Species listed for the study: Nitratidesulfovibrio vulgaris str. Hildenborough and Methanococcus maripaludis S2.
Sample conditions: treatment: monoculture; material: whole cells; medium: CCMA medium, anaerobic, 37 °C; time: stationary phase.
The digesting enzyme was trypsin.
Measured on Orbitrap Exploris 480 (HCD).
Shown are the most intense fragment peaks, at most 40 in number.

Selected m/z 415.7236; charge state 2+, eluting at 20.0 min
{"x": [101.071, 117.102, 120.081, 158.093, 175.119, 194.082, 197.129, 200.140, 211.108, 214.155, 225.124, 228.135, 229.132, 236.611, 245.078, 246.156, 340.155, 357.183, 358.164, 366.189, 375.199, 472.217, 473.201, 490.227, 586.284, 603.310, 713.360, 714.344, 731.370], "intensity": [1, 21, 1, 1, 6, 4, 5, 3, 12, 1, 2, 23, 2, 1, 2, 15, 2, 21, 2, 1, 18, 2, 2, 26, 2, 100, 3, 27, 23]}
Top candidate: VQLDEAR
Conf.: 0.99
Alternatives: none close
PTMs: none | Precursor error: +3.9 ppm | Explained intensity: 83% | Protein: Elongation factor 2 (fusA, Q6LXI2) | Residues: 558-564 | Observed mass: 829.433 Da | Peptide ends: one end was not made by the enzyme
Annotation:
101.07: imm Q
158.09: y1-NH3
175.12: y1
200.14: a2
211.11: b2-NH3
228.14: b2
229.13: y2-NH3
236.61: y4-H2O^2
245.08: internal-DE
246.16: y2
358.16: internal-LDE
366.19: y6^2
375.20: y3
472.22: y4-H2O
473.20: y4-NH3
490.23: y4
586.28: y5-NH3
603.31: y5
713.36: y6-H2O
714.34: y6-NH3
731.37: y6